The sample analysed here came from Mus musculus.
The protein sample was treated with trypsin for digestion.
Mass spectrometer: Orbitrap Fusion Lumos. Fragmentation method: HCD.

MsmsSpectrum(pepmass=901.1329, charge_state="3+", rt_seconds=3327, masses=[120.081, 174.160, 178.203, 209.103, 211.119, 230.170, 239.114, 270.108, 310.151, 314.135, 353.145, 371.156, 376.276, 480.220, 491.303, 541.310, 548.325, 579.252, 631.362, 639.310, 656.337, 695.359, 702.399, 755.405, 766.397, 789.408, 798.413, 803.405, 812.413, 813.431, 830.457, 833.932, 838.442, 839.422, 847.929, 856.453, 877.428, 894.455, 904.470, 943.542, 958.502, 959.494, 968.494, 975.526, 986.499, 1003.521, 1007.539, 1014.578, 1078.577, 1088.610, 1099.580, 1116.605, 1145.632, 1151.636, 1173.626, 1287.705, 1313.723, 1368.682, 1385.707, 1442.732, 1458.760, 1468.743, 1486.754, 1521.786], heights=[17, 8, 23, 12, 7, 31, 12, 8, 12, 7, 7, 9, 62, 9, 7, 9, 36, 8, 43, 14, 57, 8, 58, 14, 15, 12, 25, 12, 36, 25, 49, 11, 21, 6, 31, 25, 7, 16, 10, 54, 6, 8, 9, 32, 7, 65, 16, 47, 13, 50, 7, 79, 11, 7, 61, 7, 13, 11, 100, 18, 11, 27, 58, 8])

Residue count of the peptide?
The peptide has 23 residues.

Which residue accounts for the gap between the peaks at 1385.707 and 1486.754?
Observed 101.047, residue mass 101.048, matched to threonine (T).

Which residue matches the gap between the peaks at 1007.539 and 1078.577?
The two peaks differ by 71.038; this matches alanine (A), residue mass 71.037.

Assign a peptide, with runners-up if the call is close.
RLAAEDVTFIGPDTHAIQAM[Oxidation]GDK[TMT6plex]
ID confidence: confident, 99%

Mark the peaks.
120.081  imm F
209.103  internal HA
211.119  internal TH-CO
230.170  cleaved tag
239.114  internal TH
270.108  internal GPD
310.151  internal THA
314.135  internal PDT
371.156  internal GPDT
376.276  y1
491.303  y2
541.310  b5
548.325  y3
631.362  y4-CH4SO
639.310  b6-NH3
656.337  b6
695.359  y4
702.399  y5-CH4SO
755.405  b7
766.397  y5
803.405  b15-H2O^2+
812.413  b15^2+
830.457  y6-CH4SO
838.442  b8-H2O
839.422  b8-NH3
847.929  b16^2+
856.453  b8
877.428  y6-NH3
894.455  y6
904.470  b17^2+
943.542  y7-CH4SO
959.494  b18-H2O^2+
968.494  b18^2+
975.526  a9
986.499  b9-NH3
1003.521  b9
1007.539  y7
1014.578  y8-CH4SO
1078.577  y8
1088.610  a10
1099.580  b10-NH3
1116.605  b10
1145.632  a11
1151.636  y9-CH4SO
1173.626  b11
1368.682  b13-NH3
1385.707  b13
1458.760  a14
1468.743  b14-H2O
1486.754  b14
1521.786  y13-CH4SO